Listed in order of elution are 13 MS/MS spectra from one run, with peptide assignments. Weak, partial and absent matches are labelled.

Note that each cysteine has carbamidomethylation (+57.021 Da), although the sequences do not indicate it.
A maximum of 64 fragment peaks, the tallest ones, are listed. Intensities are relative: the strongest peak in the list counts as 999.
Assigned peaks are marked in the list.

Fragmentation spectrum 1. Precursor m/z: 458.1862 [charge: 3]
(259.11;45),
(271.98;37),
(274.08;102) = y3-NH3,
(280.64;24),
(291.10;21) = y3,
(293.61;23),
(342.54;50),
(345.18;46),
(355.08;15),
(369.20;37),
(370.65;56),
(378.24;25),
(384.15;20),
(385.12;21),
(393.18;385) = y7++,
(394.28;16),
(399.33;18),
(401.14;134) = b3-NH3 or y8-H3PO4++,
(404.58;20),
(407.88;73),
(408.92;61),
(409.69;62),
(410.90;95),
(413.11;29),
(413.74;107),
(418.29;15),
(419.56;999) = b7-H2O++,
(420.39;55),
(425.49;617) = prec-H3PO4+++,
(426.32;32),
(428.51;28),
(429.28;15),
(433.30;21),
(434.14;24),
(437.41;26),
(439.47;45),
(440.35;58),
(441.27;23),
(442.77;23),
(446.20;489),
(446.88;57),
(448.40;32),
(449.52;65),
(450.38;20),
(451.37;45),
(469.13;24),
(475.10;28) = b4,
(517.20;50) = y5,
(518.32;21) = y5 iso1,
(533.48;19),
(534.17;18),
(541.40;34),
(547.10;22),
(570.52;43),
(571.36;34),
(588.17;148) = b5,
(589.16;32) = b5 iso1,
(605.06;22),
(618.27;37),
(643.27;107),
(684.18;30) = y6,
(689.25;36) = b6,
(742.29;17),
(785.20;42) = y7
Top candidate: QCEGITS[Phospho]PEGSK, high, 99%

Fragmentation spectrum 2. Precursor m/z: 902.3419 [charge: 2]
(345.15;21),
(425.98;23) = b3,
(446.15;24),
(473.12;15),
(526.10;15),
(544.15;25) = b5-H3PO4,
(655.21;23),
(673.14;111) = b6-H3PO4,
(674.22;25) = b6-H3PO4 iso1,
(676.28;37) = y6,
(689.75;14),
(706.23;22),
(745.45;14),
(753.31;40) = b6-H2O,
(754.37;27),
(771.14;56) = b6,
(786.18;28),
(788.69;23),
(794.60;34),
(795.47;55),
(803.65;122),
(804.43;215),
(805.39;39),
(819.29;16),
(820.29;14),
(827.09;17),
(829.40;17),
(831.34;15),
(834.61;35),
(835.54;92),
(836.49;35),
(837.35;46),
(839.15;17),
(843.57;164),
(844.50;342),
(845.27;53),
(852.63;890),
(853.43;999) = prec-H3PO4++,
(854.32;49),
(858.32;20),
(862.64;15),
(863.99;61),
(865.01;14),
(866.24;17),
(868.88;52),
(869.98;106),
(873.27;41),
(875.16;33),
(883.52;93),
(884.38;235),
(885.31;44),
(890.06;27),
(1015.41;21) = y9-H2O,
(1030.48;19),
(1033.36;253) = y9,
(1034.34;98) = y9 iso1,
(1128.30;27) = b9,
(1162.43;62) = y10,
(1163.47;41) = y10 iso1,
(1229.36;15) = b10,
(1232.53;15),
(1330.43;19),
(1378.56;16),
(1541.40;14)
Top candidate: S[Phospho]EESEEPMETDQNAK, fairly high, 85%

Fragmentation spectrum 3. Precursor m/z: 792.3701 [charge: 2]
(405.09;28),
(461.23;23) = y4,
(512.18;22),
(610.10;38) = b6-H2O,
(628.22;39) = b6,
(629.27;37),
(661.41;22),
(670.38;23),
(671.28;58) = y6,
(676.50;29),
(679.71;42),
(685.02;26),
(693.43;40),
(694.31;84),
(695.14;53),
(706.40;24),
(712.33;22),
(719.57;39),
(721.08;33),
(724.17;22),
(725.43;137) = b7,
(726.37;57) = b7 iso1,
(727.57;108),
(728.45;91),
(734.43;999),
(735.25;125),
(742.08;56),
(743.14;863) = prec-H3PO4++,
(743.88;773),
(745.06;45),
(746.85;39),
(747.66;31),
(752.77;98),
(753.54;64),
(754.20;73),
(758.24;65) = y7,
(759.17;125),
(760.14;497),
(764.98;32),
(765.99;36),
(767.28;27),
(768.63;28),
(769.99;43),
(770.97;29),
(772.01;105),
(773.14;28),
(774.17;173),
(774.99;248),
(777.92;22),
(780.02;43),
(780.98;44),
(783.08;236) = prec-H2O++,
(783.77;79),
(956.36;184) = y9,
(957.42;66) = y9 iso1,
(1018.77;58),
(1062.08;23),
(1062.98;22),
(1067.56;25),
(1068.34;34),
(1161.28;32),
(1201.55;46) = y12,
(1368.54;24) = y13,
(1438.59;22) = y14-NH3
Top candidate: KSS[Phospho]TGSPTSPINAEK, low, 50%; else KSSTGS[Phospho]PTSPINAEK, very low, 35%; else KSST[Phospho]GSPTSPINAEK, very low, 5%
Too few site-determining ions to place the modification firmly.

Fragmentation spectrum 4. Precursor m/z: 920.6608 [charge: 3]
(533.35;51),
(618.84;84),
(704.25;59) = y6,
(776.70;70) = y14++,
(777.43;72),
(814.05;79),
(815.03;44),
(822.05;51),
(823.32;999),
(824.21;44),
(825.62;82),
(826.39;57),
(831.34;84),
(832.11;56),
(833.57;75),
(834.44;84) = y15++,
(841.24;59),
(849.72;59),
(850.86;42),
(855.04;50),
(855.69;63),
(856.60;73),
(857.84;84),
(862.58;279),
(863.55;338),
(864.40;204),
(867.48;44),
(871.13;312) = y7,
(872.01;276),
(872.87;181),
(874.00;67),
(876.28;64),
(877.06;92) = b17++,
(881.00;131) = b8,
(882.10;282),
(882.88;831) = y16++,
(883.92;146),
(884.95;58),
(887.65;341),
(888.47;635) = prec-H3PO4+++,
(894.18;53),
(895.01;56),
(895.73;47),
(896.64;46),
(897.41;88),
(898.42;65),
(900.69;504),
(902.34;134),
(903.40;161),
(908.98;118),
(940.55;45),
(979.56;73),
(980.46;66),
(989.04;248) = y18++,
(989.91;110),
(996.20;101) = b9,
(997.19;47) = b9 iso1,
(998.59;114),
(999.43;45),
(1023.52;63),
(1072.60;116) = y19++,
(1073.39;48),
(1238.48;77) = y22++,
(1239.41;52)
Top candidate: GLNGCDS[Phospho]PDPDADDSVGHS[Phospho]PESEDK, medium, 75%; else GLNGCDS[Phospho]PDPDADDSVGHSPES[Phospho]EDK, very low, 10%
Too few site-determining ions to place the modification firmly.

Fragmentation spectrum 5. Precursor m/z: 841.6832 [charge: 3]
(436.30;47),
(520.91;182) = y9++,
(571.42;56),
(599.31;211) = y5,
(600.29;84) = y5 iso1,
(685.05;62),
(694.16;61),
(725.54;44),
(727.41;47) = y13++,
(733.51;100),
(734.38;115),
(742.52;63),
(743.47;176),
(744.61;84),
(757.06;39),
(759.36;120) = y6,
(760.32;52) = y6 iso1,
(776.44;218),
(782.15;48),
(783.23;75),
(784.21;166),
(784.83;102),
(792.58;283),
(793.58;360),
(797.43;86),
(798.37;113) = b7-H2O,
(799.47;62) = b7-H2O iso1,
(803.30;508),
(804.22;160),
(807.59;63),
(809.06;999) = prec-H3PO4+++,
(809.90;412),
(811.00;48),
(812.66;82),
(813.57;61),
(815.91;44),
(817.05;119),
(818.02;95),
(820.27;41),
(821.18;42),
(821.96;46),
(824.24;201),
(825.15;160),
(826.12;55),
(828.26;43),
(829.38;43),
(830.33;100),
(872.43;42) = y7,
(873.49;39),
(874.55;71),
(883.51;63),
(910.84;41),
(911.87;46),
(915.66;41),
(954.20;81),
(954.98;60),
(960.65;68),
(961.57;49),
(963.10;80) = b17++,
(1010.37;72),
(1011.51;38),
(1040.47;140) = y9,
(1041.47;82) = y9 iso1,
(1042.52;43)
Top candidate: SS[Phospho]PVNNHSS[Phospho]PSQTPALCPPETR, low, 40%; else S[Phospho]SPVNNHSS[Phospho]PSQTPALCPPETR, very low, 15%; else S[Phospho]S[Phospho]PVNNHSSPSQTPALCPPETR, very low, 10%; else SS[Phospho]PVNNHS[Phospho]SPSQTPALCPPETR, very low, 5%
Too few site-determining ions to place the modification firmly.

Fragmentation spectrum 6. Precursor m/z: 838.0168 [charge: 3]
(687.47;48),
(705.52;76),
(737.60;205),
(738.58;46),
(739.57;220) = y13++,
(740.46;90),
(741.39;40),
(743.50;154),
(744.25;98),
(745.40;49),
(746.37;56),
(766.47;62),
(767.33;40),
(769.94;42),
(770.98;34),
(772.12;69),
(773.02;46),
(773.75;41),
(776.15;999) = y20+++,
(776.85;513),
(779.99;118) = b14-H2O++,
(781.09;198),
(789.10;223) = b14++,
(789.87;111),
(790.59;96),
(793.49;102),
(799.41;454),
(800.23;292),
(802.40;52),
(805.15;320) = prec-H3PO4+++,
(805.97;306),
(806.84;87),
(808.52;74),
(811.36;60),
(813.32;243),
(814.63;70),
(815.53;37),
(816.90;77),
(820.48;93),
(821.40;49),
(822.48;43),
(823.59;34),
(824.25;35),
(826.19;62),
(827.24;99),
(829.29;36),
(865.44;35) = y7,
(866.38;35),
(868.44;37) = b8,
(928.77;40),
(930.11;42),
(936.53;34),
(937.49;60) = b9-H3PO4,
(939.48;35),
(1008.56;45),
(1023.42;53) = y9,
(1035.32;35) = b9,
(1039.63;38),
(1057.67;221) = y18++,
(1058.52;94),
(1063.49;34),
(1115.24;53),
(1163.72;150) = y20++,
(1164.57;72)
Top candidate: GEPDPERSS[Phospho]PPM[Oxidation]LSADDAEYPR, fairly high, 90%; else GEPDPERS[Phospho]SPPM[Oxidation]LSADDAEYPR, very low, 5%
Too few site-determining ions to place the modification firmly.

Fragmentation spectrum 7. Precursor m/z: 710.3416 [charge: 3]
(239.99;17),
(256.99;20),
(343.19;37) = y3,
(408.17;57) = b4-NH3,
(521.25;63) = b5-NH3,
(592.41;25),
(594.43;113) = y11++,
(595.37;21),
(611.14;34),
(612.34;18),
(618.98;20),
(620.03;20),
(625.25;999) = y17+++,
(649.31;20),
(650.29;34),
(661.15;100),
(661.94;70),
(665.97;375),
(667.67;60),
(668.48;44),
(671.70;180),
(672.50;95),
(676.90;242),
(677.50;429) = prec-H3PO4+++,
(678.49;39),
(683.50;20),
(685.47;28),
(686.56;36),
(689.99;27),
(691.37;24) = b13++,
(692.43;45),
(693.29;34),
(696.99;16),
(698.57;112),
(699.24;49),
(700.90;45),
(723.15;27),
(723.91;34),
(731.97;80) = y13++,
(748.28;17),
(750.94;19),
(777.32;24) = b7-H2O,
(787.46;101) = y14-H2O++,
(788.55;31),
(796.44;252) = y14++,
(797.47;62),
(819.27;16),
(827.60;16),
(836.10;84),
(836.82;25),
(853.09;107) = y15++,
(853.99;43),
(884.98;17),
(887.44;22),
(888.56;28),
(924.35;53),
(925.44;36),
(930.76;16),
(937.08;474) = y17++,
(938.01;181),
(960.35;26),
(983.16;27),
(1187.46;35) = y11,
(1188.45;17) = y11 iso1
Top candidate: QQPALEQFPEAAAHST[Phospho]PVK, medium, 65%; else QQPALEQFPEAAAHS[Phospho]TPVK, very low, 30%
Too few site-determining ions to place the modification firmly.

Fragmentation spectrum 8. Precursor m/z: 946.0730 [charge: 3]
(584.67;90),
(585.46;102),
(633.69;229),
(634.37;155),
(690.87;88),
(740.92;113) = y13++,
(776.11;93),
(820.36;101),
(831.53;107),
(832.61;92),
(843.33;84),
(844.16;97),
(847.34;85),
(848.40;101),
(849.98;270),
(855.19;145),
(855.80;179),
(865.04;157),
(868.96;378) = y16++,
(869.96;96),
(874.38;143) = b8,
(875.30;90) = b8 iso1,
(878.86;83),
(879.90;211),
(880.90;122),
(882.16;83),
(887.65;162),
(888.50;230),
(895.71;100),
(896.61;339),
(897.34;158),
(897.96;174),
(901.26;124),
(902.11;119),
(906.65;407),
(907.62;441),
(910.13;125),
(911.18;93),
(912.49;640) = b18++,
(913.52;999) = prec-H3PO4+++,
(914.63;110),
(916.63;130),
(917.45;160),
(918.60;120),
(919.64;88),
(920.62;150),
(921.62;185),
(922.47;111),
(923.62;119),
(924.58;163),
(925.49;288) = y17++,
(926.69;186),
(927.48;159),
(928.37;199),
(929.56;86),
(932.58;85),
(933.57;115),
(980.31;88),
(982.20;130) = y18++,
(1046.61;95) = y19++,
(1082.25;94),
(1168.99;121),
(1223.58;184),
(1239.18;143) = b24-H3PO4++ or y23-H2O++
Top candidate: S[Phospho]SSCGDAELLGQATLPVGS[Phospho]PSRPM[Oxidation]SR, very low, 20%; else SSS[Phospho]CGDAELLGQATLPVGS[Phospho]PSRPM[Oxidation]SR, very low, 15%; else SS[Phospho]SCGDAELLGQATLPVGS[Phospho]PSRPM[Oxidation]SR, very low, 15%; else S[Phospho]SSCGDAELLGQATLPVGSPSRPM[Oxidation]S[Phospho]R, very low, 10%
Too few site-determining ions to place the modification firmly.

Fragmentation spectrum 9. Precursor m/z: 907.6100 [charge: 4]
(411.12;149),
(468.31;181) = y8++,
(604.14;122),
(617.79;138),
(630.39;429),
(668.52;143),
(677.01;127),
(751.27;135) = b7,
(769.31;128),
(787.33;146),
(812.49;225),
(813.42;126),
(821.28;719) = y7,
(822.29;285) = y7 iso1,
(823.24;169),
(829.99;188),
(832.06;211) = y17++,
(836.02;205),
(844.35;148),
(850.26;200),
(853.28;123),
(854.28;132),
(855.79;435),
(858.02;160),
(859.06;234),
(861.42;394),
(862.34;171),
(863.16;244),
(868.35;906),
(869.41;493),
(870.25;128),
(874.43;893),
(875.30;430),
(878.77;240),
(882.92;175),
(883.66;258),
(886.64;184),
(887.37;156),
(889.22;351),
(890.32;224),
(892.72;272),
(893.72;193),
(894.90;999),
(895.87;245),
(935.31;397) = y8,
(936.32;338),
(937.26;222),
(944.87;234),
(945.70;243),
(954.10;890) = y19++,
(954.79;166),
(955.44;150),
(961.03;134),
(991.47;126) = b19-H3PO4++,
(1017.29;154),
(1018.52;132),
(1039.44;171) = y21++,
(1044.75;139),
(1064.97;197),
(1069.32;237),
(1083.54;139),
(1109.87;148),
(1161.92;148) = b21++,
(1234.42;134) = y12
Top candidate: GQTYATEWS[Phospho]DDESGNPFGGNEANGGANPFEDDAK, very low, 30%; else GQTYATEWSDDES[Phospho]GNPFGGNEANGGANPFEDDAK, very low, 15%; else GQT[Phospho]YATEWSDDESGNPFGGNEANGGANPFEDDAK, very low, 5%
Too few site-determining ions to place the modification firmly.

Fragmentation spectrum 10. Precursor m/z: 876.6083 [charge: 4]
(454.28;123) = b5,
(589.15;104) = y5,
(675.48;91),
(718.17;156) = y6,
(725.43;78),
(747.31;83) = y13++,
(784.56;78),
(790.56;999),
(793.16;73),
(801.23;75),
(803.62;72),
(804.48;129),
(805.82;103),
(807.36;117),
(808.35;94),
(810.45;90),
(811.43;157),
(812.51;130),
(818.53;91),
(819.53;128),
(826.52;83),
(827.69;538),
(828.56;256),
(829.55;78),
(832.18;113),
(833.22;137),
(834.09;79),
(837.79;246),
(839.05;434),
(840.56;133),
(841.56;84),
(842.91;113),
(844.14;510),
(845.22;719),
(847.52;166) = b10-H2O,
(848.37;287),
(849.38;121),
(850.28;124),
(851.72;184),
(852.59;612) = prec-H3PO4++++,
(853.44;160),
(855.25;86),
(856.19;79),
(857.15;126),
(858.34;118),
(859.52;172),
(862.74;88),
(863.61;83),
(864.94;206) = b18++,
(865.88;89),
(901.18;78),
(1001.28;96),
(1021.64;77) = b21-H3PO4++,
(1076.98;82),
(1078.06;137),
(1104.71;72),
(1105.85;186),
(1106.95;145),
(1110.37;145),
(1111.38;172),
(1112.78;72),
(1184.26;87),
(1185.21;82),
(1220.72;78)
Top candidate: LGGLLPAGGENGPEAT[Phospho]DVS[Phospho]DEDEAAEMEDEAVR, fairly high, 90%

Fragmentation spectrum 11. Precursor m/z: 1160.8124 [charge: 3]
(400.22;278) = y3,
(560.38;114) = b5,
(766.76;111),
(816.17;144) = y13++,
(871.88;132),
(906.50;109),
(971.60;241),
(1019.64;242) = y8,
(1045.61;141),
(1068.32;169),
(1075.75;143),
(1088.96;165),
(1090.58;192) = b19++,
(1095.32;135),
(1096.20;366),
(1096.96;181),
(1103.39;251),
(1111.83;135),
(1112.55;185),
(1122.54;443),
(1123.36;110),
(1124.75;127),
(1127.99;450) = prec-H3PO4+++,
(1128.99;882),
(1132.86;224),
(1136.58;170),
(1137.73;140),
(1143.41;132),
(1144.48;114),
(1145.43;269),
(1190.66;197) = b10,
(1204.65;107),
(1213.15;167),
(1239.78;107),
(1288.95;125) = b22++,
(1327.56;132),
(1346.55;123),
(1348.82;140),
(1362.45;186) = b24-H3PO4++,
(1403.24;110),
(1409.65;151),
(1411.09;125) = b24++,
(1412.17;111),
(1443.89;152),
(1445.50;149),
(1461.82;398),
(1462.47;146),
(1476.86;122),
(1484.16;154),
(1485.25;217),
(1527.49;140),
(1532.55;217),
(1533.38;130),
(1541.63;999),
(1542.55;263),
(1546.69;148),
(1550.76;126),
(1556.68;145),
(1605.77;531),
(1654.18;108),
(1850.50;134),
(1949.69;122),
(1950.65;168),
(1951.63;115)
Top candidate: TFTPLPEFEQDEDDGEVTEDS[Phospho]DEDFIQPR, low, 50%; else TFTPLPEFEQDEDDGEVT[Phospho]EDSDEDFIQPR, very low, 35%
Too few site-determining ions to place the modification firmly.

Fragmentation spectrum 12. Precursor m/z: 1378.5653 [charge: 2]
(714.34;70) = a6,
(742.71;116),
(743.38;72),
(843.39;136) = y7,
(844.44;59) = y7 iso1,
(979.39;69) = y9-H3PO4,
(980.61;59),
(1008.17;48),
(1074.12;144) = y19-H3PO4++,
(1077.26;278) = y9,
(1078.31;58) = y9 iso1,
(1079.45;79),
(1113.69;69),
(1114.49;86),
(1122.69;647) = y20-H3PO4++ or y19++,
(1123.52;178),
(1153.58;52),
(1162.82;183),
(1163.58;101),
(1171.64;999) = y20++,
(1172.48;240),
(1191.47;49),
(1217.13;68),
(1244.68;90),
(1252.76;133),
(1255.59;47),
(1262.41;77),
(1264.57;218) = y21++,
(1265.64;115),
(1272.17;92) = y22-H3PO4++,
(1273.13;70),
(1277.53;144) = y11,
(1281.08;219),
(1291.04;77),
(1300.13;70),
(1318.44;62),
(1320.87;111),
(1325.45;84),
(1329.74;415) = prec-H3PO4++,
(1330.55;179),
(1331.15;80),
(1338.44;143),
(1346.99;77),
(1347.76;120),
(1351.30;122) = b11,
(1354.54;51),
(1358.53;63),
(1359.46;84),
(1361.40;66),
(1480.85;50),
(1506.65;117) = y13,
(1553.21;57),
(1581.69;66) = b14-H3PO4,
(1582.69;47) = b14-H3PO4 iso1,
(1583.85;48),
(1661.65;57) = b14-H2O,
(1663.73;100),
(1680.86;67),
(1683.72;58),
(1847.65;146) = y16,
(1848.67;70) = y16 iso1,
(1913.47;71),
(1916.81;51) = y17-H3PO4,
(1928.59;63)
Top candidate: DLWPMVS[Phospho]PEDTQSLSFSEES[Phospho]PSK, medium, 70%; else DLWPMVS[Phospho]PEDTQSLSFSEESPS[Phospho]K, very low, 15%; else DLWPMVS[Phospho]PEDTQSLSFS[Phospho]EESPSK, very low, 10%
Too few site-determining ions to place the modification firmly.

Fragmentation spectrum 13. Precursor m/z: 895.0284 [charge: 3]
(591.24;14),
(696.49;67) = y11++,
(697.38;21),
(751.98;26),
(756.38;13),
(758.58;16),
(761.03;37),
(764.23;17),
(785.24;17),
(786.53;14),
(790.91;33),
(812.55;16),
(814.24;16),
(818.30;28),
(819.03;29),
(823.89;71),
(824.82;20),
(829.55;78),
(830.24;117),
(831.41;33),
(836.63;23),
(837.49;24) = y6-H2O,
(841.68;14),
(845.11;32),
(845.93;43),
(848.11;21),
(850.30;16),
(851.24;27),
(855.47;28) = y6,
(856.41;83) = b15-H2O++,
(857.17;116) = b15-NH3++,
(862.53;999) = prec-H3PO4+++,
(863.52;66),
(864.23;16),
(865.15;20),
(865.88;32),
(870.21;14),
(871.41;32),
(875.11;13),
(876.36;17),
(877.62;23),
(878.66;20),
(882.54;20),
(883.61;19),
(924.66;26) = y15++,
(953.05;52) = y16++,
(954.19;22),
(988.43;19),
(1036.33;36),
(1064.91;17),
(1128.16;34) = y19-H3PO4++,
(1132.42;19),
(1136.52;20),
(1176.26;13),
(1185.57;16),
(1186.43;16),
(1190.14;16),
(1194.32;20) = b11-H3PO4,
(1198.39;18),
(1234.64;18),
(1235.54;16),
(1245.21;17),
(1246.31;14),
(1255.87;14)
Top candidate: SQDS[Phospho]NS[Phospho]GPDDEPLLNVVEEHWR, fairly high, 90%; else S[Phospho]QDSNS[Phospho]GPDDEPLLNVVEEHWR, very low, 5%
Too few site-determining ions to place the modification firmly.

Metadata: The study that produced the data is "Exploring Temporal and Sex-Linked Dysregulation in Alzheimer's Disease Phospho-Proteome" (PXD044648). Species: Mus musculus. Recorded for this sample: material: hippocampus; time: 9 months of age; extract: TiO2-enriched phosphopeptides. Peptides were generated by digestion with trypsin. Spectra from LTQ Orbitrap Elite, fragmentation method CID. Low-resolution MS/MS; allow 0.5 m/z on fragment masses.